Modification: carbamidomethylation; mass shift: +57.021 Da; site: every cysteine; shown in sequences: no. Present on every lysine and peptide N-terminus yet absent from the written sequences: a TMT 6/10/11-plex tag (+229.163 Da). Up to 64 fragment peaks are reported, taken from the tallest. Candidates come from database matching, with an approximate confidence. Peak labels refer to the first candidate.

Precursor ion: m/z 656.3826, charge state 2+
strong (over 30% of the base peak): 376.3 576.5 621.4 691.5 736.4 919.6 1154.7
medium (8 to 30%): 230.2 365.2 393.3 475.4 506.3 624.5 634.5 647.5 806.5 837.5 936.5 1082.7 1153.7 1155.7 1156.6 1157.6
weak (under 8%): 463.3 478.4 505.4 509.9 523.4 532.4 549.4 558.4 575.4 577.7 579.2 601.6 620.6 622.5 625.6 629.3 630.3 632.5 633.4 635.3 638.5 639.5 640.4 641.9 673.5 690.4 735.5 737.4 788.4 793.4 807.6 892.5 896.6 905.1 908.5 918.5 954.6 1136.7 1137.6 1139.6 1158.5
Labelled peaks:
mz,ion
576.5,y3
736.4,b4
621.4,b3
691.5,y4
919.6,y6
376.3,y1
647.5,parent-H2O^2+
806.5,y5
393.3,b1
506.3,b2
936.5,b6
837.5,b5
475.4,y2
365.2,a1
577.7,y3 isotope
918.5,b6-H2O
673.5,y4-H2O
478.4,a2
737.4,b4 isotope
908.5,a6
807.6,y5 isotope
622.5,b3 isotope
788.4,y5-H2O
Sequence: YIDDTVK - almost certain, 99%
PTMs: only the fixed ones | Formula: C54[13C]8H100N10[15N]2O18 | Monoisotopic mass: 1310.7488 Da | Bond coverage: 6 of 6 | Protein: PHD finger protein 3 (PHF3, Q92576) | Neutral mass: 1310.751 Da | Order not fixed by the main ion series: none

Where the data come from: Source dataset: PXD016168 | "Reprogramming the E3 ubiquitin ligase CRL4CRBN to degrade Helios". The sample is from Homo sapiens. Conditions of this sample: run type: fraction series; strain: Jurkat; material: cells; health: T-cell acute lymphoblastic leukemia cell line; time: 4 hours; tmt channels: vehicle (DMSO) x3, ALV1 1 µM, ALV2 1 µM; fraction: 9. The proteins underwent trypsin digestion. Mass spectrometer Orbitrap Fusion Lumos, fragmentation CID. The fragment scans are low resolution (about ±0.5 m/z).